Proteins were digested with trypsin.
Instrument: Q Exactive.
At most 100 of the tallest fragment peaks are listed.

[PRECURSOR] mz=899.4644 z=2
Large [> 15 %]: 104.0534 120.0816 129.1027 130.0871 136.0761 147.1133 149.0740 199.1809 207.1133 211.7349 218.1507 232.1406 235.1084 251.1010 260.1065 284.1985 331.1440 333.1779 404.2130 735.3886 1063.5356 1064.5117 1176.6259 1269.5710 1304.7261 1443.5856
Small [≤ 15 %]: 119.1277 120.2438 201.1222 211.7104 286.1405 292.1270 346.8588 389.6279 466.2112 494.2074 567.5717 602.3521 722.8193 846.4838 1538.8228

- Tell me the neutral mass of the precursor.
  Subtract 1.00728 from the m/z and multiply the result by 2: 1796.914 Da.

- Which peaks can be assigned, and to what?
  147.11 y1 | 218.15 y2 | 333.18 y3 | 404.21 y4 | 602.35 y6 | 1063.54 y10 | 1176.63 y11 | 1304.73 y12 | 1538.82 y14 | 260.11 b2 | 331.14 b3 | 494.21 b4 | 735.39 b6 | 129.10 y1-H2O | 130.09 y1-NH3 | 201.12 y2-NH3 | 466.21 a4 | 207.11 AY-CO internal | 235.11 AY internal | 286.14 VAD internal | 104.05 immonium M | 120.08 immonium F | 136.08 immonium Y

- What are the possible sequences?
  MQAYKLDAFQVVADAK
Confidence: 0.99

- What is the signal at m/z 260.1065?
  m/z 260.1065 is labelled b2, which refers to the first 2 residues (MQ), charge 1+.